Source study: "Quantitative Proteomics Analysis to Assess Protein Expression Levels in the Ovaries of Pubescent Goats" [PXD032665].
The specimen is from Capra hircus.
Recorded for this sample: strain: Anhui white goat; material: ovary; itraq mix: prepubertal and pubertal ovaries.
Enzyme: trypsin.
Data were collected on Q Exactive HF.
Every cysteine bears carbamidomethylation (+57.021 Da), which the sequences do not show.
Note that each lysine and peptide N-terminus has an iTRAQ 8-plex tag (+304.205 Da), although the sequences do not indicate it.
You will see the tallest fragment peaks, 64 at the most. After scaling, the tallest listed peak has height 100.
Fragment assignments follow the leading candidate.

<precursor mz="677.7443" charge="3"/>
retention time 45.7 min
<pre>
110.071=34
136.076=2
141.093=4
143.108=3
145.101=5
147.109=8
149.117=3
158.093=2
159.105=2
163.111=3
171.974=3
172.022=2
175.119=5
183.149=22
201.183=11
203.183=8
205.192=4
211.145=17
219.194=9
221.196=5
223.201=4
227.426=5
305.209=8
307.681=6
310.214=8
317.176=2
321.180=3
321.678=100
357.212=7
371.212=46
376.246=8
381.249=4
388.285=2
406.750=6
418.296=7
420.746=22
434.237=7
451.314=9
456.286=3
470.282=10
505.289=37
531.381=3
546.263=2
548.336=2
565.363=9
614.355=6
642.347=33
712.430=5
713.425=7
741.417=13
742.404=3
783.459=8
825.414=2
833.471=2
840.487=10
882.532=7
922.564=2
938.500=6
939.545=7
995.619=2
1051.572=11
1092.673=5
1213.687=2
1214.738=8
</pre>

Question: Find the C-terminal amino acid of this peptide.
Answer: Lysine, written K.

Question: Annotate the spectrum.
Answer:
y1: 451.314
y2: 565.363
y3: 712.430
y4: 783.459
y5: 882.532
y6: 995.619
y7: 1092.673
b1: 376.246
b2: 505.289
b3: 642.347
b3^2: 321.678
b4: 741.417
b4^2: 371.212
b5: 840.487
b5^2: 420.746
b6: 939.545
b6^2: 470.282
y2-NH3: 548.336
a3: 614.355
a4: 713.425
int(PI-CO): 183.149
int(PI): 211.145
int(VPI): 310.214
int(PIVA): 381.249
imm(H): 110.071

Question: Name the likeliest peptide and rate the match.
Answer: AEHVVVPIVAFNK
Chance of being right: 99%
Not ruled out: none